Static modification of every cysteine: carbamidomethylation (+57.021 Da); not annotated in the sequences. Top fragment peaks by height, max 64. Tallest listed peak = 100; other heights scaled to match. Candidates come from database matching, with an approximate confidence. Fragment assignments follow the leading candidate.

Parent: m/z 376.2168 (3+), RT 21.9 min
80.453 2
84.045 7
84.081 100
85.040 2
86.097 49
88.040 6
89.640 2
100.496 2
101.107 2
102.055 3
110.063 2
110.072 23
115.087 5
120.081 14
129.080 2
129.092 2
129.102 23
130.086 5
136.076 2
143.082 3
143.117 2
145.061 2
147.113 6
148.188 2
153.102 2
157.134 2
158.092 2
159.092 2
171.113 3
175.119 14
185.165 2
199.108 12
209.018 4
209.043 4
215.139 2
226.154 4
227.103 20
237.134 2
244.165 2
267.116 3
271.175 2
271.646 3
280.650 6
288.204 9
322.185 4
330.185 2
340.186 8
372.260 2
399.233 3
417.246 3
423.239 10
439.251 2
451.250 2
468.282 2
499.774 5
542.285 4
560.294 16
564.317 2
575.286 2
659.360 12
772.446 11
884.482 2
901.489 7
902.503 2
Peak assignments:
imm E-H2O: 84.045
imm K-NH3: 84.081
imm L/I: 86.097
a(1): 101.107
imm E: 102.055
imm H: 110.072
imm F: 120.081
y(1)-NH3: 158.092
y(1): 175.119
internal PE-CO: 199.108
b(2): 226.154
internal PE: 227.103
internal VH: 237.134
y(4)-H2O++: 271.646
y(4)++: 280.650
y(2): 322.185
y(5)++: 330.185
internal PEI: 340.186
y(3): 423.239
y(7)++: 451.250
b(4): 468.282
y(8)++: 499.774
y(4)-H2O: 542.285
y(4): 560.294
y(5): 659.360
y(6): 772.446
y(7): 901.489
Candidate sequences:
1) KPEIVHTFR - 99%
Modified residues: none | Formula: C52H83N15O13 | Intensity explained: 73% | Precursor neutral mass: 1125.629 Da

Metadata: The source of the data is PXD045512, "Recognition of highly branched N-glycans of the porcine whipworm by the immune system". The sample analysed here came from Trichuris suis. Proteolysis was carried out with trypsin. MS used: Q Exactive.